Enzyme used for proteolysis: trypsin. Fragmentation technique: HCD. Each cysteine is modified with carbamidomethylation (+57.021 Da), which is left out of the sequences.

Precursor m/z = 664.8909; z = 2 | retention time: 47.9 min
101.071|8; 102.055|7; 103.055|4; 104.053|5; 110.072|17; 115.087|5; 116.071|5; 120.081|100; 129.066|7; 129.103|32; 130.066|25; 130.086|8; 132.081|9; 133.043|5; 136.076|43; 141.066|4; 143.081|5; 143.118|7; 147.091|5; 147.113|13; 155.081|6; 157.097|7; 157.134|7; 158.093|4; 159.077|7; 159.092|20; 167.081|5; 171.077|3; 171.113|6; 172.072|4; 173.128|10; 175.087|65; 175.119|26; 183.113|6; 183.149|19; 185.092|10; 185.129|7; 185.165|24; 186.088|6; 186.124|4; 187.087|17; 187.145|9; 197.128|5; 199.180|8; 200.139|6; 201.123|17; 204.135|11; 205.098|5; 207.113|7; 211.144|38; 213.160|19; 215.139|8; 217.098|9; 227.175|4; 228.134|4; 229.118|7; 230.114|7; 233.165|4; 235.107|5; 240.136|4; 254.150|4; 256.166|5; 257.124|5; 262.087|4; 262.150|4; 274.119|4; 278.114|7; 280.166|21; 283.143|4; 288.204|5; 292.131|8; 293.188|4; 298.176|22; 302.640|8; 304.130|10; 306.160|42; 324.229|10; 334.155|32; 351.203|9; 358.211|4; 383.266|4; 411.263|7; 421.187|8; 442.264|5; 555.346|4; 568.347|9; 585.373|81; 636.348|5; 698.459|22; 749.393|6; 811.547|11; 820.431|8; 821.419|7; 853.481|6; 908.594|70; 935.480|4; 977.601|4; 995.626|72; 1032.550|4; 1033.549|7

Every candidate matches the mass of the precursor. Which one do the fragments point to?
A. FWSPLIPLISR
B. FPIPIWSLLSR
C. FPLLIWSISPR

Answer: A
Matched b and y ions per candidate: 10 for A, 4 for B and 3 for C.

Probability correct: 0.99
Peak identities: 120.081 (imm F), 585.373 (y5+), 995.626 (y9+), 908.594 (y8+), 306.160 (a2+), 334.155 (b2+), 175.119 (y1+), 298.176 (int. SPL), 698.459 (y6+), 280.166 (int. SPL-H2O), 159.092 (imm W), 811.547 (y7+), 324.229 (int. PLI), 568.347 (y5-NH3+), 421.187 (b3+), 411.263 (int. SPLI), 262.150 (y2+), 158.093 (y1-NH3+), 358.211 (y3-NH3+), 293.188 (y5++)